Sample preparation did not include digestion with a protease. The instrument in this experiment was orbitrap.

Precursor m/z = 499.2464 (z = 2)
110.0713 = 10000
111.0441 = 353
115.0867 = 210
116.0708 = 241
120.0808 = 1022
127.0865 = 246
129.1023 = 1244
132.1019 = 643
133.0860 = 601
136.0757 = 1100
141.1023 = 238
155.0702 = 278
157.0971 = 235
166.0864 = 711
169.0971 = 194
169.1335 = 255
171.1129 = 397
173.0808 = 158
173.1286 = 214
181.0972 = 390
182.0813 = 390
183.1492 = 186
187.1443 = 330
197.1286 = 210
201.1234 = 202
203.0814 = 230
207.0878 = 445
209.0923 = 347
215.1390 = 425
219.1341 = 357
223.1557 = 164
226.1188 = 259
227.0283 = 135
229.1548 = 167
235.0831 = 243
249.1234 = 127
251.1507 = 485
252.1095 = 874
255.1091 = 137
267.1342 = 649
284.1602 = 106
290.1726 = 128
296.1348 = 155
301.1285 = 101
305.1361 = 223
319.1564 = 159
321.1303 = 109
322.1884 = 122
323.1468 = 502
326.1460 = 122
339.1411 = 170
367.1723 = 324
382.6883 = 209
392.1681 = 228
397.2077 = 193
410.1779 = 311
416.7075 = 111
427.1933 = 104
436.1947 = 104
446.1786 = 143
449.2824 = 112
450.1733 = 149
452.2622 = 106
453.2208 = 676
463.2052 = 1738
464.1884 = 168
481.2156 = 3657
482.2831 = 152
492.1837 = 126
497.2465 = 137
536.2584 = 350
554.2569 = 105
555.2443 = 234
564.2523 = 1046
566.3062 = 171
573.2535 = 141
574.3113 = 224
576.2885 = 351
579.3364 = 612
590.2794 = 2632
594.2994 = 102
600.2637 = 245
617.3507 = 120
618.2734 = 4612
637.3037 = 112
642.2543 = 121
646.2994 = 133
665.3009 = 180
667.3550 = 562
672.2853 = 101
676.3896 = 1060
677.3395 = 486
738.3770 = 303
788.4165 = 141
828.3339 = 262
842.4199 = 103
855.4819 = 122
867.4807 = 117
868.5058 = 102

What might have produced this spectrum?
HNASAHLTF - 99%

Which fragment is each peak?
y1 at 166.0864, y2 at 267.1342, b2 at 252.1095, b3 at 323.1468, b4 at 410.1779, b5 at 481.2156, b6 at 618.2734, b8²⁺ at 416.7075, y2-H2O at 249.1234, y8-H2O at 842.4199, b2-NH3 at 235.0831, b3-H2O at 305.1361, b4-H2O at 392.1681, b5-H2O at 463.2052, b5-NH3 at 464.1884, b6-H2O at 600.2637, b6-NH3²⁺ at 301.1285, a5 at 453.2208, a6 at 590.2794, internal LT-CO at 187.1443, internal LT-H2O at 197.1286, internal LT at 215.1390, internal HL-CO at 223.1557, internal HL at 251.1507, internal SAH at 296.1348, internal AHL at 322.1884, internal ASAH at 367.1723, imm. H at 110.0713, imm. F at 120.0808

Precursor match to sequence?
Theory gives m/z 499.2461; the error is then +0.5 ppm.